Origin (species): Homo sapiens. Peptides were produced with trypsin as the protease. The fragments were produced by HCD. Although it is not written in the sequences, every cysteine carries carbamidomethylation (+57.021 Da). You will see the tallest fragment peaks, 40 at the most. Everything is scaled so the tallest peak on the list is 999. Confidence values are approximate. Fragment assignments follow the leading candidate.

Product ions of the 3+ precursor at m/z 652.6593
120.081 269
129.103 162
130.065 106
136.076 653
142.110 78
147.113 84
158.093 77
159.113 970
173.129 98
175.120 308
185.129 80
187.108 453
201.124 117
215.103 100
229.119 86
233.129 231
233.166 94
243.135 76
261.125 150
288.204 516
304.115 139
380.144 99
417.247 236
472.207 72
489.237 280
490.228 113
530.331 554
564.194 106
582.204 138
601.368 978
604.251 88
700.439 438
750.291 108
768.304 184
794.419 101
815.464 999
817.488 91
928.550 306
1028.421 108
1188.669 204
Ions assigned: 175.12 y1 +R, 288.20 y2 +I, 417.25 y3 +E, 530.33 y4 +L, 601.37 y5 +A, 700.44 y6 +V, 815.46 y7 +D, 928.55 y8 +L, 1188.67 y10 +PY, 187.11 b2 +SV, 768.30 b7, 1028.42 b9 +PY, 158.09 y1-NH3, 472.21 b5-H2O, 750.29 b7-H2O, 159.11 a2, 185.13 internal-AL, 201.12 internal-LD-CO, 215.10 internal-DV, 229.12 internal-LD, 233.13 internal-PY-CO, 243.14 internal-LE, 261.13 internal-PY, 304.12 internal-SDT, 380.14 internal-DTY, 489.24 internal-DPYL, 136.08 imm. Y
Assignment: SVSDTYDPYLDVALEIR, probability 99%
Mods: none | Monoisotopic mass: 1954.9524 Da | Precursor error: +1.9 ppm | Share of listed intensity explained: 85% | Protein: Ubiquitin carboxyl-terminal hydrolase 36 (USP36, Q9P275) | Order taken from the database: S1-V2, S3-D7, P8-Y9